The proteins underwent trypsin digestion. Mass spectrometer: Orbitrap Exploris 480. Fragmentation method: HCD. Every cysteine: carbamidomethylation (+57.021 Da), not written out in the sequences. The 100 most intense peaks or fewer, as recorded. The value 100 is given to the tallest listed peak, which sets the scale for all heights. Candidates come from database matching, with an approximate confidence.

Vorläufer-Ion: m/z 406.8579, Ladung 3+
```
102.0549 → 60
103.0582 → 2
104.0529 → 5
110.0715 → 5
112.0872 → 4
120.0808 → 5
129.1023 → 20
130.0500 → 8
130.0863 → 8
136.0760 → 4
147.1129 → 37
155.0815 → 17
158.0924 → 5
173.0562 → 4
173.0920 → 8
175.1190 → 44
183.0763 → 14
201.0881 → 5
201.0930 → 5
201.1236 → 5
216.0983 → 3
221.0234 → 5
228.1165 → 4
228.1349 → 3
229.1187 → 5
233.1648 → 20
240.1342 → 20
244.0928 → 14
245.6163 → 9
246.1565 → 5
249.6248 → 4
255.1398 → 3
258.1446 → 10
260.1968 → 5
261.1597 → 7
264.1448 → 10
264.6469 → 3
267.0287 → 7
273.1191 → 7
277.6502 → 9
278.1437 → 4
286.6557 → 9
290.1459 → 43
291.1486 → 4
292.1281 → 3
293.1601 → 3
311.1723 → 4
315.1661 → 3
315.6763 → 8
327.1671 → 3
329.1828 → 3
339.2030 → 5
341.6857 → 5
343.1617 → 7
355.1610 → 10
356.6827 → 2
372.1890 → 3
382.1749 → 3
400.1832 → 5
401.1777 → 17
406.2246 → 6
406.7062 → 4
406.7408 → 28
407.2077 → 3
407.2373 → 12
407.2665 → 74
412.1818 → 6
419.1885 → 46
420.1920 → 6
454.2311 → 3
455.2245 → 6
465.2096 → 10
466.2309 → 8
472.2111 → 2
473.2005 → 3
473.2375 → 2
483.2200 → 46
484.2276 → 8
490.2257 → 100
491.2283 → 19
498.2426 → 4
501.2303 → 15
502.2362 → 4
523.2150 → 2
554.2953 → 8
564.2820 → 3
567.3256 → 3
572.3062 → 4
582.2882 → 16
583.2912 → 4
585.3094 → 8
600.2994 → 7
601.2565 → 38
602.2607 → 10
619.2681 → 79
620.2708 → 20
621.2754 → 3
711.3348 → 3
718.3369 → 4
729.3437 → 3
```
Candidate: EKDGAVEAEDR
Reliability: 0.99
Chemical formula: C48H79N15O22
Theoretical neutral mass: 1217.5524 Da
Mass error: -0.4 ppm
Cleavages seen: 7 of 10
Measured neutral mass: 1217.552 Da
Peaks accounted for: a1 at 102.05 | a1 isotope at 103.06 | R-NH3 immonium at 112.09 | y1-NH3 at 158.09 | int. DG at 173.06 | int. EA-CO at 173.09 | y1 at 175.12 | int. EA-H2O at 183.08 | int. EA at 201.09 | y3-H2O++ at 201.09 | int. VE-CO at 201.12 | int. GAV at 228.13 | int. VE at 229.12 | b2-H2O at 240.13 | int. DGA at 244.09 | y4++ at 245.62 | b2 at 258.14 | y2-NH3 at 273.12 | y2 at 290.15 | y2 isotope at 291.15 | int. DGAV at 343.16 | b3-H2O at 355.16 | int. KDGA at 372.19 | y3-H2O at 401.18 | b4-H2O at 412.18 | y3 at 419.19 | y3 isotope at 420.19 | b9++ at 465.21 | y4-H2O at 472.21 | y4-NH3 at 473.20 | a5 at 473.24 | b5-H2O at 483.22 | b5-H2O isotope at 484.23 | y4 at 490.23 | y4 isotope at 491.23 | b5 at 501.23 | b5 isotope at 502.24 | a6 at 572.31 | b6-H2O at 582.29 | b6-H2O isotope at 583.29 | b6 at 600.30 | y5-H2O at 601.26 | y5-H2O isotope at 602.26 | y5 at 619.27 | y5 isotope at 620.27 | y5 2nd isotope at 621.28 | b7-H2O at 711.33 | y6 at 718.34 | b7 at 729.34